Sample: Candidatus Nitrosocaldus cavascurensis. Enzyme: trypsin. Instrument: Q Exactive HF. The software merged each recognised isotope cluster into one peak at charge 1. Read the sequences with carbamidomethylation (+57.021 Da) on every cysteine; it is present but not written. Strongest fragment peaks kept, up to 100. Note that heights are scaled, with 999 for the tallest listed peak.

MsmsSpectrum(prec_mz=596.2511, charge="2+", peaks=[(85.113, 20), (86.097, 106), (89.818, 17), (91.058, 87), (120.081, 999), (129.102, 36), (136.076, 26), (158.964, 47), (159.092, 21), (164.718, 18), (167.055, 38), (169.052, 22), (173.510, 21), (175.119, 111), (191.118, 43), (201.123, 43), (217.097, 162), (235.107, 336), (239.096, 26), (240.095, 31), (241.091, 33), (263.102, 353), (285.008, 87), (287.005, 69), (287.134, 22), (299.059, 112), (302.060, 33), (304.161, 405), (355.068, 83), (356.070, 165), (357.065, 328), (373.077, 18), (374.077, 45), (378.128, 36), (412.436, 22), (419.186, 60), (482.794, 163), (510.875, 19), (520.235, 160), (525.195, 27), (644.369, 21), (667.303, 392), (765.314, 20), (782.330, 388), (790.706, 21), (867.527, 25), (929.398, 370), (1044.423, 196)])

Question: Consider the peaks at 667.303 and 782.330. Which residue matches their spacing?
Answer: The peaks are 115.027 apart, matching aspartate (D) with residue mass 115.027.

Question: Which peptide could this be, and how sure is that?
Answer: FDFDFTDER [almost certain, 99%]

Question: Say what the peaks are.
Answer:
120.081: immonium F
175.119: y1
235.107: a2
263.102: b2
287.134: y2-NH3
304.161: y2
378.128: DFD internal
419.186: y3
520.235: y4
525.195: b4
667.303: y5
782.330: y6
929.398: y7
1044.423: y8

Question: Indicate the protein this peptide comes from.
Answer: Putative subtilase family protein (NCAV_0189, A0A2K5AP55), residues 388 to 396.

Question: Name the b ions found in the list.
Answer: b2 and b4.